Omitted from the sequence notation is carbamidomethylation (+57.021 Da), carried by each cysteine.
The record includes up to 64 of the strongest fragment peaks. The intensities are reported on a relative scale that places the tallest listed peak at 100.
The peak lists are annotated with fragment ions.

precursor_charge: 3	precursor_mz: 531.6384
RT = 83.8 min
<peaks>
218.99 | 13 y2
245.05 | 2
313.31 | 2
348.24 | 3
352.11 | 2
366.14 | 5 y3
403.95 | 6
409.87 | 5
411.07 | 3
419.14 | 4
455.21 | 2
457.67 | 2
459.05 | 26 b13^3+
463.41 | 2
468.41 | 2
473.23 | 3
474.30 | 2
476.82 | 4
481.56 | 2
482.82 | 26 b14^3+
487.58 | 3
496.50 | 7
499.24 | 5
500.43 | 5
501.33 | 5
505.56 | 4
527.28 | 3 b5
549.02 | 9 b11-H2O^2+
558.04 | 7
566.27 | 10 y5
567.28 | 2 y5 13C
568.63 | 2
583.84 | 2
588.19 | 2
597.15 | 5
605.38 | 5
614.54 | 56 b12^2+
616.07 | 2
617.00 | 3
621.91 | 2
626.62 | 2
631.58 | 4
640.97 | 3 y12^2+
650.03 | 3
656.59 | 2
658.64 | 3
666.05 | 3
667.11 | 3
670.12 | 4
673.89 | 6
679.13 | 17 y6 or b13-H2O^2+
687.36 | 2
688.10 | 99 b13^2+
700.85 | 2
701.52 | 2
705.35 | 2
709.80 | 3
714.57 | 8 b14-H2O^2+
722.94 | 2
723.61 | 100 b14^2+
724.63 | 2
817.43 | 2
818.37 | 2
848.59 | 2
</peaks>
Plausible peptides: {"RGVTIKSTAISLFAE": 0.99}
Modified residues: none; Calculated mass: 1591.8934 Da; Error: +0.0 ppm; Bonds covered: 6 of 14; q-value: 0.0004; Protein: Elongation factor 2 (eft201, O14460); Organism: Schizosaccharomyces pombe; Residues whose order the peaks leave open: R1-V3, T4-I5, K6-I10, S11-L12

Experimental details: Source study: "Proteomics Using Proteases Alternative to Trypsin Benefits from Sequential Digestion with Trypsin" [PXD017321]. The sample originates from Schizosaccharomyces pombe OY26. Precursors were fragmented using CID; instrument: LTQ Orbitrap Elite. Fragment tolerance: 0.5 m/z.